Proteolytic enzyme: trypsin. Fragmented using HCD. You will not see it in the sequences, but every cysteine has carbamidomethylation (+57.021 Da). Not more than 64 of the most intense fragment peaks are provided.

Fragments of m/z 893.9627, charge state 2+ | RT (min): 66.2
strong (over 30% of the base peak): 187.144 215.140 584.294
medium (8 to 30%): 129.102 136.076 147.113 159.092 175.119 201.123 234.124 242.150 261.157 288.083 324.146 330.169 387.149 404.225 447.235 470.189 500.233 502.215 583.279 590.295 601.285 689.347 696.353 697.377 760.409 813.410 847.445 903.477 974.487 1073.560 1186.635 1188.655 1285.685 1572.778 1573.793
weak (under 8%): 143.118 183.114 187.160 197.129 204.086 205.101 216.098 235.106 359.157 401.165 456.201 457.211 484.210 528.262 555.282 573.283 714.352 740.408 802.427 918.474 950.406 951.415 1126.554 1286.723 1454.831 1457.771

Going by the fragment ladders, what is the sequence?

Precursor at m/z 893.9627 and 2+, hence neutral mass 1785.911 Da.

Reading the y ions from the C-terminus, with water plus a proton (19.018) as the start:
y1 147.113: +128.095 = K
y? 261.157: +114.044 = perhaps N, or G + G
y? 447.235: +186.078 = W
y? 584.294: +137.059 = H
y? 697.377: +113.083 = L/I
y? 974.487: +277.110 = possibly N + Y (order not shown)
y? 1073.560: +99.073 = V
y? 1186.635: +113.075 = L/I
y? 1457.771: +271.136 = possibly D + R (order not shown)
Step from the last y ion to MH+: 329.15 = a gap that this step does not resolve

b series (read from the N-terminus; start 1.007, a proton):
b2 215.140: +214.133 = possibly L/I + T (order not shown)
b3 330.169: +115.029 = D
b5 502.215: +172.046 = possibly D + G (order not shown)
b6 601.285: +99.070 = V

Putting the steps together: (214.133 Da)D(172.046 Da)VLV(277.110 Da)LHW(114.044 Da)K. This is not a full sequence. Leu and Ile weigh the same, so both are written L.

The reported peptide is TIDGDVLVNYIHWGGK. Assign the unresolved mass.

214.133 Da is TI, whose residues add up to 214.132.
172.046 Da is GD, whose residues add up to 172.048.
277.110 Da is NY, whose residues add up to 277.106.
114.044 Da is GG, whose residues add up to 114.043.
The whole peptide comes to 1785.905 Da, against 1785.911 measured.

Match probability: 99%
Ion assignments:
- 187.144: a2
- 584.294: y5
- 215.140: b2
- 974.487: y8
- 1073.560: y9
- 447.235: y4
- 1186.635: y10
- 136.076: imm. Y
- 1573.793: y14 iso1
- 288.083: internal DGD
- 583.279: b6-H2O
- 387.149: internal DGDV
- 502.215: b5
- 697.377: y6
- 1572.778: y14
- 324.146: internal HW
- 261.157: y3
- 129.102: y1-H2O
- 696.353: b7-H2O
- 147.113: y1
- 330.169: b3
- 159.092: imm. W
- 601.285: b6
- 401.165: internal IDGD
- 484.210: b5-H2O
- 1457.771: y13
- 197.129: b2-H2O